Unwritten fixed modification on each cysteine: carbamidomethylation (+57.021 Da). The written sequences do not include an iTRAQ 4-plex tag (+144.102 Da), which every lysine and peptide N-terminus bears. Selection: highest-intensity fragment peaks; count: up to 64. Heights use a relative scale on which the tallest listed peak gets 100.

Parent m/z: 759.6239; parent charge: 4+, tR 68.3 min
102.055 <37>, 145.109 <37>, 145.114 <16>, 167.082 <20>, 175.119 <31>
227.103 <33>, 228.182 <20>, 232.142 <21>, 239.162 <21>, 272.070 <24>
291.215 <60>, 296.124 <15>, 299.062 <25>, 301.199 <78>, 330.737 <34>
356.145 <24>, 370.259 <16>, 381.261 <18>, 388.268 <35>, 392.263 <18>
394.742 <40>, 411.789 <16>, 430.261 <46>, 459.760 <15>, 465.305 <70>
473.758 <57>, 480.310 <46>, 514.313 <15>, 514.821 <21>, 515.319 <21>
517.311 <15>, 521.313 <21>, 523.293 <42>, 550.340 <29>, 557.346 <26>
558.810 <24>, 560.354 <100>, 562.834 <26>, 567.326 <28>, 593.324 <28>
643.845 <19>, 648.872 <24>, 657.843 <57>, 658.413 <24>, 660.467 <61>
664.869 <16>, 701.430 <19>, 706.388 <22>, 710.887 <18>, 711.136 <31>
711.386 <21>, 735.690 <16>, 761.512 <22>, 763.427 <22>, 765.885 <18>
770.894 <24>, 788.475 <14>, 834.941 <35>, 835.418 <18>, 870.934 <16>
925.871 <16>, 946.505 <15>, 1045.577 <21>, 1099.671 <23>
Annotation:
y1: 291.215
y3: 660.467
y3^2+: 330.737
y4: 761.512
y4^2+: 381.261
y6^2+: 480.310
b1: 232.142
b6: 946.505
b6^2+: 473.758
b7: 1045.577
b7^2+: 523.293
b8^2+: 558.810
y7-H3PO4^2+: 514.821
y8-H3PO4: 1099.671
y8-H3PO4^2+: 550.340
y12-H3PO4^2+: 763.427
b9-H3PO4^2+: 593.324
b10-H3PO4^2+: 657.843
b12-H3PO4^2+: 770.894
b13-H3PO4^2+: 835.418
b14-H3PO4^2+: 870.934
internal EPE: 356.145
imm. E: 102.055
cleaved tag: 145.109
y7-H3PO4^2+ M+1: 515.319
Sequence: SSPKEEVAS[Phospho]EPEEAAS[Phospho]PTTPKK
Assignment confidence: very strong, 98%
PTMs: phosphorylation on S9 and phosphorylation on S16
Elemental formula: C113[13C]12H209N29[15N]4O49P2
Calculated monoisotopic mass: 3034.4636 Da
Mass error: +0.9 ppm
Matched intensity: 42%
Bond coverage: 8 of 21
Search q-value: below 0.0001
Protein: Nucleolar protein 56 (Nop56, Q9D6Z1)
Residues: 528-549
Protein's organism: Mus musculus
Precursor neutral mass: 3034.466 Da

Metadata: The sample under study is from Mus musculus. The study asks how type I interferon (IFN-α) changes protein phosphorylation in the brain. Primary mouse microglia and astrocytes were treated with IFN-α for 0, 5, 15 and 30 min, and cerebella of transgenic GIFN39 mice with brain-targeted IFN-α production were compared with wild-type mice. Conditions were multiplexed with isobaric labels, and peptides were split into phospho-enriched and non-phosphorylated populations with HILIC fractionation. Protein digestion was performed with trypsin. The data come from Q Exactive.